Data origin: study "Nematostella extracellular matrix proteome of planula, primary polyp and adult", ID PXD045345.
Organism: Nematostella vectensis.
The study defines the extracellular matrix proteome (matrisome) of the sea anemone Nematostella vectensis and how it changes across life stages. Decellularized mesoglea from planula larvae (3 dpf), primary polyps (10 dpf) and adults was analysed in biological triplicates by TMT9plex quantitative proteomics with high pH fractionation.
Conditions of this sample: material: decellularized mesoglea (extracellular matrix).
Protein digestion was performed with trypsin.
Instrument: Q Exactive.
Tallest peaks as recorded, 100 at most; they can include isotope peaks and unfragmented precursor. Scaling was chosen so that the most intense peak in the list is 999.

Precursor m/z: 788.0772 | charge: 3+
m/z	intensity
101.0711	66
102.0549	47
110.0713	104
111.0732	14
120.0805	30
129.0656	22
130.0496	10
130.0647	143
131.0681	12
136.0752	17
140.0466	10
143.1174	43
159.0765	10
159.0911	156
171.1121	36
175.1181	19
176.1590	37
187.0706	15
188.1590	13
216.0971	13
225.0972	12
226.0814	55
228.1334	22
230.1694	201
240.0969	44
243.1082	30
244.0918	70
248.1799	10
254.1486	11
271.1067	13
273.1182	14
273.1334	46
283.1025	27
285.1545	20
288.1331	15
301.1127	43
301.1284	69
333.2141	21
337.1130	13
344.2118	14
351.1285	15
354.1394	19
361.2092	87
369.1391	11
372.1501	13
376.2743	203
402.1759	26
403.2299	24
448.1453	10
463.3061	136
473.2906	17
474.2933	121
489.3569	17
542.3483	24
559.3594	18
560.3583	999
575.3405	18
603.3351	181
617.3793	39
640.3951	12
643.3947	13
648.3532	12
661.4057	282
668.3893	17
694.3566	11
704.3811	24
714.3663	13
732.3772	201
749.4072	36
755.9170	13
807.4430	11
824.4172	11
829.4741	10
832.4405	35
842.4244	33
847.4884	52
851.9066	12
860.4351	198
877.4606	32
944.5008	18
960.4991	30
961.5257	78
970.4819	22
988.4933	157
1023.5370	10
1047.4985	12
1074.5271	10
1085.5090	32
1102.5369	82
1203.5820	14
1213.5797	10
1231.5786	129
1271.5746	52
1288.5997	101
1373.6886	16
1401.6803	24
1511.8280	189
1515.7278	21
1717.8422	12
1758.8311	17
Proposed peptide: (tmt)-MLEEQQNEGINWTPSK(tmt)
Match probability: 0.99
Modified residues: a TMT 6/10/11-plex tag on the N-terminus and a TMT 6/10/11-plex tag on K16
Elemental formula: C97[13C]8H166N24[15N]2O33S
Matched intensity: 80%
From protein: deoxyhypusine synthase (NEMVEDRAFT_v1g172583, A7SNR4)
Location: 190-205
Taxon: Nematostella vectensis
Precursor neutral mass: 2361.210 Da
Stretches of unproven order: none
Interpreted peaks:
101.0711	immonium Q
102.0549	immonium E
143.1174	internal GI-CO
159.0765	internal EG-CO
159.0911	immonium W
171.1121	internal GI
187.0706	internal EG
216.0971	internal NE-CO
226.0814	internal NE-H2O
228.1334	internal IN
230.1694	cleaved tag
243.1082	internal QN
244.0918	internal NE
273.1334	internal NW-CO
283.1025	internal NEG-H2O
285.1545	internal GIN
288.1331	internal WT
301.1127	internal NEG
301.1284	internal NW
333.2141	a1
354.1394	internal QNE-H2O
361.2092	b1
372.1501	internal QNE
376.2743	y1
402.1759	internal NWT
463.3061	y2
474.2933	b2
542.3483	y3-H2O
560.3583	y3
575.3405	a3
603.3351	b3
643.3947	y4-H2O
661.4057	y4
704.3811	a4
714.3663	b4-H2O
732.3772	b4
829.4741	y5-H2O
832.4405	a5
842.4244	b5-H2O
847.4884	y5
860.4351	b5
944.5008	y6-NH3
960.4991	a6
961.5257	y6
970.4819	b6-H2O
988.4933	b6
1085.5090	b7-NH3
1102.5369	b7
1203.5820	a8
1231.5786	b8
1271.5746	b9-NH3
1288.5997	b9
1373.6886	a10
1401.6803	b10
1515.7278	b11